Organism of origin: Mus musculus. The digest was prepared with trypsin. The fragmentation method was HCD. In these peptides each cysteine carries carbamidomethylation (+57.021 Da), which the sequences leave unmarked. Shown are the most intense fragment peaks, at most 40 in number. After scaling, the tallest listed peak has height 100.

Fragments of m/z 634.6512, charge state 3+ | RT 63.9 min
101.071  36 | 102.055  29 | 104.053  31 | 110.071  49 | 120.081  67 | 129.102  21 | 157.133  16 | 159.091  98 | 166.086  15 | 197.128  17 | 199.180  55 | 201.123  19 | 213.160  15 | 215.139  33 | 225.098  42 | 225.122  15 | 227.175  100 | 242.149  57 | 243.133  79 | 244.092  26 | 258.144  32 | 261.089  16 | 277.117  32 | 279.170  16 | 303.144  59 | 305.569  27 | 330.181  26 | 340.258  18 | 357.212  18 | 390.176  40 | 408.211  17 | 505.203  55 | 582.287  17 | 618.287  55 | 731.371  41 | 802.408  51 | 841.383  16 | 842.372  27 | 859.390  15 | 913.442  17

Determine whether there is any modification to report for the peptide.
No.

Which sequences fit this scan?
QNKDLMELQALIDSHF 99%

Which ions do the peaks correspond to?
{"166.086": "y1", "303.144": "y2", "390.176": "y3", "505.203": "y4", "618.287": "y5", "731.371": "y6", "802.408": "y7", "859.390": "b7", "913.442": "y8-NH3", "225.098": "b2-H2O", "582.287": "b5-NH3", "841.383": "b7-H2O", "842.372": "b7-NH3", "101.071": "a1", "199.180": "int LI-CO", "215.139": "int EL-CO", "225.122": "int EL-H2O", "227.175": "int LI", "242.149": "int LQ", "243.133": "int EL", "261.089": "int ME", "357.212": "int KDL", "102.055": "imm. E", "104.053": "imm. M", "110.071": "imm. H", "120.081": "imm. F"}